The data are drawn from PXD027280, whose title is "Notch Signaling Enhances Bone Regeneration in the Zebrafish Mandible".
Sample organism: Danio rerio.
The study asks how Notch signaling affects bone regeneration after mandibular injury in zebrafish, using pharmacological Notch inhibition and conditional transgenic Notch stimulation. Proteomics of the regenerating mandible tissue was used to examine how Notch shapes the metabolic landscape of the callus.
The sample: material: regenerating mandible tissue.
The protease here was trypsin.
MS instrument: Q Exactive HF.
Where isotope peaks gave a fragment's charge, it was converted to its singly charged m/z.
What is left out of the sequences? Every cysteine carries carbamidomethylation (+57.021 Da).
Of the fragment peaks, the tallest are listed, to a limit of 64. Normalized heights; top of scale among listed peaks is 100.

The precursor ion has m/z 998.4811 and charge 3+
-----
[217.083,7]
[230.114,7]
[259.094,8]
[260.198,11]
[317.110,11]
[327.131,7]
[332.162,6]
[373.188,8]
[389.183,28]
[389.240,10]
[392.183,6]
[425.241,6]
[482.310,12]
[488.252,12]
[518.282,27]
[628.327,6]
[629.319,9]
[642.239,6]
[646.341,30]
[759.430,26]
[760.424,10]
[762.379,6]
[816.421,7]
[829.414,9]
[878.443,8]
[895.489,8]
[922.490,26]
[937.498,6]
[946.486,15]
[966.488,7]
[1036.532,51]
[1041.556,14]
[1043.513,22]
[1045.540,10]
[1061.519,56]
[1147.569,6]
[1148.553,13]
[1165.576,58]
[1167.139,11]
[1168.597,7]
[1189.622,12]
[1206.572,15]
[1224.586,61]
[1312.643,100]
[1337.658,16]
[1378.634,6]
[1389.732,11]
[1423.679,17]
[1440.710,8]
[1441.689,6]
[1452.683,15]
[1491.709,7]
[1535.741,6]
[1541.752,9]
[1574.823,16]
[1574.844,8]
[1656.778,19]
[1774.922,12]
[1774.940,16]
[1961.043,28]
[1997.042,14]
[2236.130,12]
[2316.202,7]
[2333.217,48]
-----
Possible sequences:
1) EESYKPIVDYIDTQFENYLQEELK - secure, 99%
Molecular formula: C136H201N29O47; Precursor error: -0.5 ppm; Bond coverage: 16 of 23; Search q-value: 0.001; Protein match: Septin-8-A (sept8a, Q642H3); Position in protein: 112-135; Taxon: Danio rerio; Observed mass: 2992.421 Da; Order not fixed by the main ion series: S3-V8, L23-K24
Peak labels:
| m/z | ion |
|---|---|
| 217.083 | int. ES |
| 230.114 | int. TQ |
| 259.094 | b2 |
| 260.198 | y2 |
| 389.240 | y3 |
| 392.183 | int. DYI |
| 425.241 | int. PIVD |
| 518.282 | y4 |
| 628.327 | y5-18 |
| 629.319 | y5-17 |
| 646.341 | y5 |
| 759.430 | y6 |
| 762.379 | y12-18^2+ |
| 829.414 | b7-18 |
| 922.490 | y7 |
| 946.486 | b8 |
| 1036.532 | y8 |
| 1043.513 | b9-18 |
| 1061.519 | b9 |
| 1147.569 | y9-18 |
| 1148.553 | y9-17 |
| 1165.576 | y9 |
| 1206.572 | b10-18 |
| 1224.586 | b10 |
| 1312.643 | y10 |
| 1337.658 | b11 |
| 1423.679 | y11-17 |
| 1440.710 | y11 |
| 1452.683 | b12 |
| 1535.741 | b13-18 |
| 1541.752 | y12 |
| 1656.778 | y13 |